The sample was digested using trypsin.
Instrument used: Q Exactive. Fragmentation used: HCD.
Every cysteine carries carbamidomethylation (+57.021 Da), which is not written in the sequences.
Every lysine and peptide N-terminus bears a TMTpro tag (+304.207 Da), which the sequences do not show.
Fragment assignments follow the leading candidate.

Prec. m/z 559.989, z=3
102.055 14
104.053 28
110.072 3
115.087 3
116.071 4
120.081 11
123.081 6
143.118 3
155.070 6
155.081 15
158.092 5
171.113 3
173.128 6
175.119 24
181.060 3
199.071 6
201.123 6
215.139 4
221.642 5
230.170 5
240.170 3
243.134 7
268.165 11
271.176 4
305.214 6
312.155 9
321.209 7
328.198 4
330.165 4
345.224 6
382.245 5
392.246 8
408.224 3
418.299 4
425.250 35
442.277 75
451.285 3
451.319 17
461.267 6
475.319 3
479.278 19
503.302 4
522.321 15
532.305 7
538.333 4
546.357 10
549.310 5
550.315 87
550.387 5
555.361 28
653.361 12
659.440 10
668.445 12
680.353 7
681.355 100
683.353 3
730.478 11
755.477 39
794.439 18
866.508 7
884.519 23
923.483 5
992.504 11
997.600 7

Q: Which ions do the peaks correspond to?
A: 175.119 -> y1 | 345.224 -> y3 | 442.277 -> y4 | 221.642 -> y4^2 | 555.361 -> y5 | 668.445 -> y6 | 755.477 -> y7 | 884.519 -> y8 | 997.600 -> y9 | 392.246 -> b1 | 479.278 -> b2 | 550.315 -> b3 | 681.355 -> b4 | 794.439 -> b5 | 923.483 -> b6 | 158.092 -> y1-NH3 | 271.176 -> y2-NH3 | 328.198 -> y3-NH3 | 425.250 -> y4-NH3 | 538.333 -> y5-NH3 | 866.508 -> y8-H2O | 461.267 -> b2-H2O | 532.305 -> b3-H2O | 992.504 -> b7-H2O | 451.285 -> a2 | 522.321 -> a3 | 653.361 -> a4 | 143.118 -> GI-CO internal | 155.081 -> PG internal | 171.113 -> GI internal | 173.128 -> SL-CO internal | 201.123 -> SL internal | 215.139 -> LE-CO internal | 243.134 -> LE internal | 268.165 -> LPG internal | 312.155 -> LES-H2O internal | 330.165 -> LES internal | 102.055 -> immonium E | 104.053 -> immonium M | 305.214 -> tag ion

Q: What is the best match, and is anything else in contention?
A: SSAMLESLLPGIR
Confidence: confident

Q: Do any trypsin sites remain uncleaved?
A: None were missed.

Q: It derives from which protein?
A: Puromycin-sensitive aminopeptidase (NPEPPS, P55786), residues 594 to 606.

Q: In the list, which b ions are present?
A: b1, b2, b3, b4, b5 and b6.